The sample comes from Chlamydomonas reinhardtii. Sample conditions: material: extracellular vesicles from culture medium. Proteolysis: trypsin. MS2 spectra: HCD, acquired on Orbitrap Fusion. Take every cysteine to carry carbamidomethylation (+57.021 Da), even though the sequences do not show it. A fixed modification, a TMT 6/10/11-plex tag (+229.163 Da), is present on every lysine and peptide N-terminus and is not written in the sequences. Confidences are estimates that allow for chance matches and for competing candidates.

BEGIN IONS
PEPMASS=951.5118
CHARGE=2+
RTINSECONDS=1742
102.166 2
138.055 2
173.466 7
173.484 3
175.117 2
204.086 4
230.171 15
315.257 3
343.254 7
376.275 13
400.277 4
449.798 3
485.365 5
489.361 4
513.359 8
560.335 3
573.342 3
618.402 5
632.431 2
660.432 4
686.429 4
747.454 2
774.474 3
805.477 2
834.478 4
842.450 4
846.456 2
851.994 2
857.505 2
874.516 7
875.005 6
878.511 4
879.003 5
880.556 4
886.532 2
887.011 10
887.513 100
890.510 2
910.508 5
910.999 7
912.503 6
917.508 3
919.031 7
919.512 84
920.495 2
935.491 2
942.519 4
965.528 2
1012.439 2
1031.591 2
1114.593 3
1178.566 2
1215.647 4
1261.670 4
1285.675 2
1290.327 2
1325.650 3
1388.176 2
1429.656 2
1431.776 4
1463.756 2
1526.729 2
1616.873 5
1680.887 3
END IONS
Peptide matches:
- LGIFNM[Oxidation]M[Oxidation]SEELK (confidence 99%)
Molecular formula: C78[13C]8H142N16[15N]2O25S2 | Precursor mass error: +2.4 ppm | Share of listed intensity explained: 40% | Cleavages seen: 10 of 11 | Protein: Mitochondrial substrate carrier protein (CHLRE_16g672650v5, A0A2K3CVN0) | Position in protein: 60-71 | Residues the ladder does not order: none
Explained peaks: {"919.512": "parent-CH4SO++", "230.171": "intact tag", "376.275": "y1", "513.359": "b3", "343.254": "b1", "485.365": "a3", "618.402": "y3", "489.361": "y2", "400.277": "b2", "942.519": "parent-H2O++", "660.432": "b4", "834.478": "y5", "774.474": "b5", "315.257": "a1", "747.454": "y4", "857.505": "b6-CH4SO", "632.431": "a4", "1526.729": "b11"}